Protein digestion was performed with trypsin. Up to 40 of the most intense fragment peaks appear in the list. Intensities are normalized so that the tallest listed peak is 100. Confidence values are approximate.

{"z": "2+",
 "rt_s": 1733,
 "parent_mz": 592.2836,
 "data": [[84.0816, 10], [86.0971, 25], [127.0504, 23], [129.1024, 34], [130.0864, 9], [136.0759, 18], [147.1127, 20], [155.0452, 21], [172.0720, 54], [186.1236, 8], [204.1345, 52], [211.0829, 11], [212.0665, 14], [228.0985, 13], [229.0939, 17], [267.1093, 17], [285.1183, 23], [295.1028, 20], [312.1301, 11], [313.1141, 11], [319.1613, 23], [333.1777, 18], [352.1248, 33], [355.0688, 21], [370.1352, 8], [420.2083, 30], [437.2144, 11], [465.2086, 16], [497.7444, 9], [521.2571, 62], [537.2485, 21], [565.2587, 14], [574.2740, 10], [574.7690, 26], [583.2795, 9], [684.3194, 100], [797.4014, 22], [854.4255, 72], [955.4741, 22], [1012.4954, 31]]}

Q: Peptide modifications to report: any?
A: No, none.

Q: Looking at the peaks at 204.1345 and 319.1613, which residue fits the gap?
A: The spacing of 115.0268 matches aspartate (D), whose residue mass is 115.0269.

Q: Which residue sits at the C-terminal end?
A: Lysine, K.

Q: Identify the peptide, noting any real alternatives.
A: GNGTGLYTTDGK
Assignment confidence: 99%

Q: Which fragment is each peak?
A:
147.1127	y1+
204.1345	y2+
319.1613	y3+
420.2083	y4+
521.2571	y5+
684.3194	y6+
797.4014	y7+
854.4255	y8+
955.4741	y9+
1012.4954	y10+
172.0720	b2+
229.0939	b3+
129.1024	y1-H2O+
130.0864	y1-NH3+
186.1236	y2-H2O+
497.7444	y10-H2O++
155.0452	b2-NH3+
211.0829	b3-H2O+
212.0665	b3-NH3+
312.1301	b4-H2O+
313.1141	b4-NH3+
370.1352	b5-NH3+
583.2795	p-H2O++
84.0816	imm. K-NH3
86.0971	imm. L/I
136.0759	imm. Y

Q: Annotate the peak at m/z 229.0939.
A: The ion b3+ accounts for m/z 229.0939: the first 3 residues (GNG), charge 1+.

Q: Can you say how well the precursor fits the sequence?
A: The m/z calculates to 592.2831, so the error is +0.8 ppm.

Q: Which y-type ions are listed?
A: y1, y2, y3, y4, y5, y6, y7, y8, y9 and y10.